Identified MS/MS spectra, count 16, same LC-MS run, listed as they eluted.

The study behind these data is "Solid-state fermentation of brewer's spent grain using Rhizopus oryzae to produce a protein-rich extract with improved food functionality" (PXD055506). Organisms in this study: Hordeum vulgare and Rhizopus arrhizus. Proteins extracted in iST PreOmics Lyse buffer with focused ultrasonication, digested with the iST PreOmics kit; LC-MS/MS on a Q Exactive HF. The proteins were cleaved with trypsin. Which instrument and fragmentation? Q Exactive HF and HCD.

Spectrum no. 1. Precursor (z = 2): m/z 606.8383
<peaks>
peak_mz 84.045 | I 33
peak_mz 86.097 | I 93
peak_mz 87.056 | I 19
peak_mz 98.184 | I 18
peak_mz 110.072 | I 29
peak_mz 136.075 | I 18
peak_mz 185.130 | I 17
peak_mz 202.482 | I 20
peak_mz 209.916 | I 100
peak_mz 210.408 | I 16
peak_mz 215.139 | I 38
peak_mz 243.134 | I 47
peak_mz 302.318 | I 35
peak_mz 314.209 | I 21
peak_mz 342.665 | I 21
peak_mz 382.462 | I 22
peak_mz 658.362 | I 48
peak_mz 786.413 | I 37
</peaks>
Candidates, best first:
1) ELLAQGVQAQR: highly likely, 90%
Theoretical neutral mass: 1211.6622 Da; Intensity explained: 50%; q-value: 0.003; Protein's organism: Rhizopus oryzae
Identified fragments: E-H2O immonium (84.05), L/I immonium (86.10), int(LA) (185.13), a2 (215.14), b2 (243.13), y6 (658.36), y7 (786.41)

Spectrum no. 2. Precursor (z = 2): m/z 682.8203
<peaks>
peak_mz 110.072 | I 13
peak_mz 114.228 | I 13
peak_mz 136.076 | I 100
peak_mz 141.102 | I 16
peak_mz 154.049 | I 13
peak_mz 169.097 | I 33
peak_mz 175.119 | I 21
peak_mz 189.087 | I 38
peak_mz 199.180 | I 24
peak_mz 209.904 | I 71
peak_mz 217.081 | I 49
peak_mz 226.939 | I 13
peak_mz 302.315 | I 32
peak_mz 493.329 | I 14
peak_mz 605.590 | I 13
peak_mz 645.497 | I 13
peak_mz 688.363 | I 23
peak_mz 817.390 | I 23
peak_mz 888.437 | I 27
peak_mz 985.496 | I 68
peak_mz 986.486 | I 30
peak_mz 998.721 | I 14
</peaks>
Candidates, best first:
1) SEYPAEAAEIER: almost certain, 99%
Theoretical neutral mass: 1363.6256 Da; Intensity explained: 57%; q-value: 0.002
Identified fragments: Y immonium (136.08), int(PA-CO) (141.10), int(PA) (169.10), y1 (175.12), a2 (189.09), b2 (217.08), y6 (688.36), y8 (888.44), y9 (985.50)

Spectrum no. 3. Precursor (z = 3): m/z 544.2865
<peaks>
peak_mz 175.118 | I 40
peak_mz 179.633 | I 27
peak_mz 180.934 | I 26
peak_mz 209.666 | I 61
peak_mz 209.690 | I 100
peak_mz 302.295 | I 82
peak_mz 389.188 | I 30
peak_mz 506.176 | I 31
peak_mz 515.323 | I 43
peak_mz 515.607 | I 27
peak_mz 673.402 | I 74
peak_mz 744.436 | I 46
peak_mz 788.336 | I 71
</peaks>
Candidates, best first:
1) KGDSEAAEVASAVQLR: highly likely, 90%
Theoretical neutral mass: 1629.8322 Da; Intensity explained: 42%; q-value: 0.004
Identified fragments: y1 (175.12), y4 (515.32), y6 (673.40), y7 (744.44), b8 (788.34)

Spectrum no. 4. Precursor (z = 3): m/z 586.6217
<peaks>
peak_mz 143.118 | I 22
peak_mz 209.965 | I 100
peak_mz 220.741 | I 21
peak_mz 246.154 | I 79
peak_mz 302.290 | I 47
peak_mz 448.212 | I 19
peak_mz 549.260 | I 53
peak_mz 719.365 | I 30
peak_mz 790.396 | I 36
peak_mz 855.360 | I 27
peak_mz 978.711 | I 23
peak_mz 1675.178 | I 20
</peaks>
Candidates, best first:
1) IDDHM[Oxidation]GIGIAGLTSDAR: highly likely, 90%
Theoretical neutral mass: 1756.8414 Da; Intensity explained: 51%; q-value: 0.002
Identified fragments: y2 (246.15), y4 (448.21), y5 (549.26), y7 (719.37), y8 (790.40), b8 (855.36)

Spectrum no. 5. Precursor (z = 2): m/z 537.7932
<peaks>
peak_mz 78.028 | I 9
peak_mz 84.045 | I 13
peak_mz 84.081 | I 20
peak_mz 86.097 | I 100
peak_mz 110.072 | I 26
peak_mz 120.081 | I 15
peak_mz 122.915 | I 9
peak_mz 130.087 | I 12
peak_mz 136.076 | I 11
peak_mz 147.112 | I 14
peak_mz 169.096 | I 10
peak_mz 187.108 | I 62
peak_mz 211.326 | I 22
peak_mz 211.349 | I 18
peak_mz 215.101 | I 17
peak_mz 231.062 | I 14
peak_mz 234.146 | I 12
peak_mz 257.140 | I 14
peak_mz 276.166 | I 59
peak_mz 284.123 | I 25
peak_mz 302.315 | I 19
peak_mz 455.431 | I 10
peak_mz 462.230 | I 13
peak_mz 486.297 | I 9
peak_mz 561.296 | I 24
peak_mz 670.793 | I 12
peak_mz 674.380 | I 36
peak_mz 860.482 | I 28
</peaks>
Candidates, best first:
1) DVSVLVADTR: almost certain, 99%
Theoretical neutral mass: 1073.5717 Da; Intensity explained: 57%; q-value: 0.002
Identified fragments: L/I immonium (86.10), a2 (187.11), b2 (215.10), y2 (276.17), b3-H2O (284.12), y4 (462.23), y5 (561.30), y6 (674.38), y8 (860.48)

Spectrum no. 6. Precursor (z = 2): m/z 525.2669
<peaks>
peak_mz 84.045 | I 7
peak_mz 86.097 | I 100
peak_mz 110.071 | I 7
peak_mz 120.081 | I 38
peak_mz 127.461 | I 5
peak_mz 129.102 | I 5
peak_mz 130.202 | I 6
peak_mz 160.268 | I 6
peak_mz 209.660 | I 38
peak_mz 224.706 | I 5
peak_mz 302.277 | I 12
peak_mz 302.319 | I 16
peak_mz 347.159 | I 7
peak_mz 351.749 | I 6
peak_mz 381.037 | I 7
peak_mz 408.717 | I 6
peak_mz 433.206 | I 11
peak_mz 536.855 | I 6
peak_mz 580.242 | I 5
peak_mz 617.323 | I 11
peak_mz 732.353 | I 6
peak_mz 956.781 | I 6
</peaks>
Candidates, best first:
1) LGFDALNGDK: highly likely, 90%
Theoretical neutral mass: 1048.5189 Da; Intensity explained: 54%; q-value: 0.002
Identified fragments: L/I immonium (86.10), F immonium (120.08), y1-H2O (129.10), b4 (433.21), b6 (617.32), y7 (732.35)

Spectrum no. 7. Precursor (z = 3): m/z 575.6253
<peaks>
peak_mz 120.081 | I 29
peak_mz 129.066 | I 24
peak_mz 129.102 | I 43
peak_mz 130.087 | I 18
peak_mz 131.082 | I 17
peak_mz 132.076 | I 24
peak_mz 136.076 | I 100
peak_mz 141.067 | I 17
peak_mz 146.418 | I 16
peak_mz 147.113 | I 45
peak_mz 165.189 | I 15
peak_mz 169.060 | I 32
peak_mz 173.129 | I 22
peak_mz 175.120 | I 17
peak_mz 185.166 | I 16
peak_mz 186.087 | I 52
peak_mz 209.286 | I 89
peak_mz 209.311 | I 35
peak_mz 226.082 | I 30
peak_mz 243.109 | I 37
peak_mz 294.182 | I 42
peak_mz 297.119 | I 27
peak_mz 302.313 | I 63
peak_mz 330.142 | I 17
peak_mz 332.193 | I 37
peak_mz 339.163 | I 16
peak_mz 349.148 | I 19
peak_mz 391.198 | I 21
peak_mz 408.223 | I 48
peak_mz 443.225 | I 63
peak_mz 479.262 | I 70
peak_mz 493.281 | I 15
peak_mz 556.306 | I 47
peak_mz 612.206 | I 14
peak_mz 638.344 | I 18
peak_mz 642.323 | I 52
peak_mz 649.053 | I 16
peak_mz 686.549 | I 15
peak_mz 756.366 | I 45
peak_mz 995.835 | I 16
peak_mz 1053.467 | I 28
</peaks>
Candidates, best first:
1) LSNQLVEGQNYANFK: almost certain, 99%
Theoretical neutral mass: 1723.8529 Da; Intensity explained: 60%; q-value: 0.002; Protein's organism: Hordeum vulgare
Identified fragments: F immonium (120.08), y1-H2O (129.10), y1-NH3 (130.09), Y immonium (136.08), y1 (147.11), a2 (173.13), int(GQ) (186.09), int(NQ) (243.11), y2 (294.18), int(SNQ) (330.14), int(NYA) (349.15), y3-NH3 (391.20), y3 (408.22), b4 (443.23), y4 (479.26), b5 (556.31), b6-NH3 (638.34), y5 (642.32), y6 (756.37), y9-NH3 (1053.47)

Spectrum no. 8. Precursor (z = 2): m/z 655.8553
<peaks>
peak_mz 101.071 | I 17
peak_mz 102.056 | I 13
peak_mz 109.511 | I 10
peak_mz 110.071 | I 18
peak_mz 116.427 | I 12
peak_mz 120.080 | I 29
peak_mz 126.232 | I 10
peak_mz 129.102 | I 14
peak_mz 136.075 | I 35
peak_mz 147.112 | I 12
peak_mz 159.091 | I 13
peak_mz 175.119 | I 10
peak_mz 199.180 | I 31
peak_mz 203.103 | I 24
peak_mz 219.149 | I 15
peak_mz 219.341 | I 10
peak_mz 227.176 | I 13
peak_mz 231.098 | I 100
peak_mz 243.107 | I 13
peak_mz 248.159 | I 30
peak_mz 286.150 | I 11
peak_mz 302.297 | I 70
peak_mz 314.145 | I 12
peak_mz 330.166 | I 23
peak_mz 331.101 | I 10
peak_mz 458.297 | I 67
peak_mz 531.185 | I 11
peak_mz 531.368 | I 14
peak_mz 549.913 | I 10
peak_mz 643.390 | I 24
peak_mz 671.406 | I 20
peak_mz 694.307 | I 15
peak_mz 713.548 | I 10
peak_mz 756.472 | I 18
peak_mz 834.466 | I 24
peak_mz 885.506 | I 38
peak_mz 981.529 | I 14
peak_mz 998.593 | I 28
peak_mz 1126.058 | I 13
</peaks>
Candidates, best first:
1) TEVFYGGVPITK: almost certain, 99%
Theoretical neutral mass: 1309.6918 Da; Intensity explained: 47%; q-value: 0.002
Identified fragments: E immonium (102.06), F immonium (120.08), y1-H2O (129.10), Y immonium (136.08), y1 (147.11), a2 (203.10), b2 (231.10), y2 (248.16), b3 (330.17), y4 (458.30), y7 (671.41), y8 (834.47), y9 (981.53)

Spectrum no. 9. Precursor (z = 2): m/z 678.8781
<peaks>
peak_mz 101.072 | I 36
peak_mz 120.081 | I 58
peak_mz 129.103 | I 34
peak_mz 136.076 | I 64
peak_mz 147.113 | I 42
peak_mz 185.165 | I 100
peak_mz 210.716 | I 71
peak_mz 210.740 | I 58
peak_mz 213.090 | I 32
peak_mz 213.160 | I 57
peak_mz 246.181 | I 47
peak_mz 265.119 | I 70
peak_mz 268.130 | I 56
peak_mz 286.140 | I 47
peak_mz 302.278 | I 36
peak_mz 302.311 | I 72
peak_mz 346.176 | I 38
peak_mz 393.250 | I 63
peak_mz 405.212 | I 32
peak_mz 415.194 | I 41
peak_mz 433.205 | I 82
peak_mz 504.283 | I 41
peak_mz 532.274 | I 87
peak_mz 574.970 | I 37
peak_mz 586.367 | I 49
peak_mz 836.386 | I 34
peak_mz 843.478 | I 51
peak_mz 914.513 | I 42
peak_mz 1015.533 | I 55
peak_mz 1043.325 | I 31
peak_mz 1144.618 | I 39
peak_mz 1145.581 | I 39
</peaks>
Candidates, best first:
1) VLETAADALVAGAR: highly likely, 90%
Theoretical neutral mass: 1355.7409 Da; Intensity explained: 21%; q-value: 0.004
Identified fragments: a2 (185.17), b2 (213.16), y6 (586.37), y9 (843.48), y10 (914.51), y12 (1144.62)

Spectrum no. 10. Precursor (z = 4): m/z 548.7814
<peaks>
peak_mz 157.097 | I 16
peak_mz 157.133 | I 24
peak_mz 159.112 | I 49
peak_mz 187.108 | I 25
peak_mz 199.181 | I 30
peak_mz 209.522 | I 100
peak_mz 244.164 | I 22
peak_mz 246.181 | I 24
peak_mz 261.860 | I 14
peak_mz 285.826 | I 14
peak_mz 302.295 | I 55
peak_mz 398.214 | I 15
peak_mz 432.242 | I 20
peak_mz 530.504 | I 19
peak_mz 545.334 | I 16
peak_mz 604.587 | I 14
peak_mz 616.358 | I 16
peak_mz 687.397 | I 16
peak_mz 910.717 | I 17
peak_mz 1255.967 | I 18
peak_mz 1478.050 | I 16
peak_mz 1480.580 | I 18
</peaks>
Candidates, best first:
1) VSPEDDHFLHLSQAALGEVK: highly likely, 90%
Theoretical neutral mass: 2191.0909 Da; Intensity explained: 32%; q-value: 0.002; Protein's organism: Hordeum vulgare
Identified fragments: a2 (159.11), b2 (187.11), y2 (246.18), int(HFL) (398.21), y4 (432.24), y5 (545.33), y6 (616.36), y7 (687.40)

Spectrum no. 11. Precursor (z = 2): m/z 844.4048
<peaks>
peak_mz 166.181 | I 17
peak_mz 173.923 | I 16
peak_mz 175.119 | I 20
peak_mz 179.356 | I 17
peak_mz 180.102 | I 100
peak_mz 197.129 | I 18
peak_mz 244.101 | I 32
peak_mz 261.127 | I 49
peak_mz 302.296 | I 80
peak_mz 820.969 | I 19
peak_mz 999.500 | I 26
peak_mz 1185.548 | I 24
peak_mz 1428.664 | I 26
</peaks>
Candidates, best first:
1) LM[Oxidation]LEDAGVNYEYVR: highly likely, 90%
Theoretical neutral mass: 1686.7923 Da; Intensity explained: 31%; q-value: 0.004; Protein's organism: Rhizopus oryzae
Identified fragments: y1 (175.12), b2-CH4SO (197.13), b2 (261.13), y8 (999.50), y10 (1185.55)

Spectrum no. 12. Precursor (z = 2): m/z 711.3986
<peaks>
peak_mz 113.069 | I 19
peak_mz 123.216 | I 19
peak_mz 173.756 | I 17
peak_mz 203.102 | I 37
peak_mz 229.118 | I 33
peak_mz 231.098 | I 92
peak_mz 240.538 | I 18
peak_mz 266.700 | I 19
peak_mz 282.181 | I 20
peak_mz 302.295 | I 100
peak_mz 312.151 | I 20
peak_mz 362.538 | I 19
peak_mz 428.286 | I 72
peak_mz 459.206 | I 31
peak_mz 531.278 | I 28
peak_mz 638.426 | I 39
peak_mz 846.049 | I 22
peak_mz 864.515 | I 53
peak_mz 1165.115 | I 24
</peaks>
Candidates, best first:
1) TEVEVPEPIPALK: highly likely, 90%
Theoretical neutral mass: 1420.7813 Da; Intensity explained: 58%; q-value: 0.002
Identified fragments: a2 (203.10), int(EV) (229.12), b2 (231.10), int(IPA) (282.18), b3-H2O (312.15), y4 (428.29), b4 (459.21), y6 (638.43), y8 (864.52)

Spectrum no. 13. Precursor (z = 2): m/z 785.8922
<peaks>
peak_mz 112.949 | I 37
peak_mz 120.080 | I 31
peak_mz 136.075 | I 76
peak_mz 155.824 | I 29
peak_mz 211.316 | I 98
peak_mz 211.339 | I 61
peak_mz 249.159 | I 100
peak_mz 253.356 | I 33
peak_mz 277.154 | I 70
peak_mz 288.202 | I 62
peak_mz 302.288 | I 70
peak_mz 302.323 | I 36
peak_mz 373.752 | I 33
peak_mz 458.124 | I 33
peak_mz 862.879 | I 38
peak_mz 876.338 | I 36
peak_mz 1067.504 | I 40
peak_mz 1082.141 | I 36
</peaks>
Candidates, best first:
1) YLVQDTFTEADIR: highly likely, 90%
Theoretical neutral mass: 1569.7675 Da; Intensity explained: 41%; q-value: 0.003
Identified fragments: F immonium (120.08), Y immonium (136.08), a2 (249.16), b2 (277.15), y2 (288.20), y9 (1067.50)

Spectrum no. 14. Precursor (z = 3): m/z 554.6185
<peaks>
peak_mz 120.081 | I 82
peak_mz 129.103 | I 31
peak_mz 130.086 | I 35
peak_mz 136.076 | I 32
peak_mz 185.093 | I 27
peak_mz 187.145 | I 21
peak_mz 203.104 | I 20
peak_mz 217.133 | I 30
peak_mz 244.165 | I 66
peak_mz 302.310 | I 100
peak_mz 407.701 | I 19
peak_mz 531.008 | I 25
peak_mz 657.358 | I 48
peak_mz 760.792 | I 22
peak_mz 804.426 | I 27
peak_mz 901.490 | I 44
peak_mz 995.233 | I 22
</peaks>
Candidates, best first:
1) TTTLGATDPFNLDAPK: highly likely, 90%
Theoretical neutral mass: 1660.8308 Da; Intensity explained: 58%; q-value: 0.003
Identified fragments: F immonium (120.08), y1-H2O (129.10), y1-NH3 (130.09), b2-H2O (185.09), b2 (203.10), y2 (244.17), y6 (657.36), y7 (804.43), y8 (901.49)

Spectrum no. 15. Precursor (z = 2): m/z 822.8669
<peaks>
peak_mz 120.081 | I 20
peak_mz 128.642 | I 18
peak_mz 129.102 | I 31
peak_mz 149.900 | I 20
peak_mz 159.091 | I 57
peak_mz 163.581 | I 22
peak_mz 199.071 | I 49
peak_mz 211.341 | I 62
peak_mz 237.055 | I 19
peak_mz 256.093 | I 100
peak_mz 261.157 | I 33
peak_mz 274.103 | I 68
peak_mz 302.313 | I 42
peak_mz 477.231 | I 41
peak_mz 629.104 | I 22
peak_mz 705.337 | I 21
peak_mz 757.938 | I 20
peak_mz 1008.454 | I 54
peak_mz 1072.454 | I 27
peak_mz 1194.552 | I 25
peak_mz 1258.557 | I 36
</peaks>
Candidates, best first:
1) DTGLWGM[Oxidation]YVETDNK: highly likely, 90%
Theoretical neutral mass: 1643.7137 Da; Intensity explained: 62%; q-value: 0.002
Identified fragments: y1-H2O (129.10), W immonium (159.09), b2-H2O (199.07), b3-H2O (256.09), y2 (261.16), b3 (274.10), y4 (477.23), y6 (705.34), y9 (1072.45), y10-CH4SO (1194.55), y10 (1258.56)

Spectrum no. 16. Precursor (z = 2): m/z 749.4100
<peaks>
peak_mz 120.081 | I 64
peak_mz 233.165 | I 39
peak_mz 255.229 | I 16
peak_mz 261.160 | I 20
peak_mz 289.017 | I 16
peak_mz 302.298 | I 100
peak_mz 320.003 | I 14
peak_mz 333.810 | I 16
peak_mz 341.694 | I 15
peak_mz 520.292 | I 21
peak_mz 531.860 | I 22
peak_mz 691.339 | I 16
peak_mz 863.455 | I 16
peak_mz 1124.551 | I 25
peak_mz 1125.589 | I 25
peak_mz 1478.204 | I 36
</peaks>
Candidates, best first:
1) LFLGGFELTPTFR: highly likely, 90%
Theoretical neutral mass: 1496.8028 Da; Intensity explained: 35%; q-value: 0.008
Identified fragments: F immonium (120.08), a2 (233.17), b2 (261.16), y4 (520.29), y7 (863.46)